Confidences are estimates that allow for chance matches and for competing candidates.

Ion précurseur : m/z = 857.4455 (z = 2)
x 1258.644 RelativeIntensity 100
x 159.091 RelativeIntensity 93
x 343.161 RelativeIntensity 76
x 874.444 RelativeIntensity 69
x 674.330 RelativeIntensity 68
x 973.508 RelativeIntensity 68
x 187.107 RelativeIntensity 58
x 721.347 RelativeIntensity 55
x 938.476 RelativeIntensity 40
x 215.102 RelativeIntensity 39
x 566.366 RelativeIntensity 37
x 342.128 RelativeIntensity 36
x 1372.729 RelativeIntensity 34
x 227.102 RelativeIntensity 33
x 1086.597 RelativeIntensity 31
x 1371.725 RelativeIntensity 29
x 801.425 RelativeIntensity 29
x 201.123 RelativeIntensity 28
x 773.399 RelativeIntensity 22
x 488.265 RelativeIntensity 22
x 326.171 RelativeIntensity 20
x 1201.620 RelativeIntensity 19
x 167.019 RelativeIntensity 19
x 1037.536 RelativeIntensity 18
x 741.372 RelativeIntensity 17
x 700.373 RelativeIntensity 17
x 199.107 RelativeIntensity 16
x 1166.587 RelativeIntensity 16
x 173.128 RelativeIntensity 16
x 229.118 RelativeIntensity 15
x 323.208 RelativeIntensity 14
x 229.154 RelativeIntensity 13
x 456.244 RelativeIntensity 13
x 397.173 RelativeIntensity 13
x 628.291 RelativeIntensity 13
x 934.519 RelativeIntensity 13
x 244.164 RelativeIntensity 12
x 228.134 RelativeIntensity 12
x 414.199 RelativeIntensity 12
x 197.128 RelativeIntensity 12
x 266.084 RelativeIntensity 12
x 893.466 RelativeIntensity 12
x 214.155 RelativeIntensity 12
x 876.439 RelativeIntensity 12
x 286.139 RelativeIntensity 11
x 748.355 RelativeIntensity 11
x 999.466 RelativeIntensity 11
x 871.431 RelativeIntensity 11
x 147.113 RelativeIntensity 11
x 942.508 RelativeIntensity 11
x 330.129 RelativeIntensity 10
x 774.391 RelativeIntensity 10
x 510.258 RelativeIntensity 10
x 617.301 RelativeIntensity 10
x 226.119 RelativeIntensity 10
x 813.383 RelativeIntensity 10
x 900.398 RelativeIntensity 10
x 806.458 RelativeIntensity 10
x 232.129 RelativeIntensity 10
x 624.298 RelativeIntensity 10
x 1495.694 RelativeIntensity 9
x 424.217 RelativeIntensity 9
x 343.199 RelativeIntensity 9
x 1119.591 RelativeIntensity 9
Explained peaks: 229.154: y2 +PL | 488.265: y4 +CR | 617.301: y5 +E | 674.330: y6 +G | 773.399: y7 +V | 874.444: y8 +T | 973.508: y9 +V | 1086.597: y10 +I | 1201.620: y11 +D | 1258.644: y12 +G | 1371.725: y13 +I | 215.102: b2 +DV | 343.161: b3 +Q | 456.244: b4 +I | 628.291: b6 +GD | 741.372: b7 +I | 187.107: a2 | 173.128: int(VT-CO) | 201.123: int(VT) | 228.134: int(VQ) | 229.118: int(DI) | 286.139: int(IGD) | 414.199: int(QIGD) | 1372.729: y13 isotope
Candidates:
1) DVQIGDIVTVGECRPL	99%
Mods: none
Theoretical neutral mass: 1712.8767 Da
Precursor mass error: -0.2 ppm
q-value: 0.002
Specificity: one end was not made by the enzyme

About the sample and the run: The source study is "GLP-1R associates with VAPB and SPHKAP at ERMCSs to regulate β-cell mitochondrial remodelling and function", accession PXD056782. The specimen is from Rattus norvegicus. The sample was digested using trypsin. Instrument and fragmentation method: Q Exactive, HCD.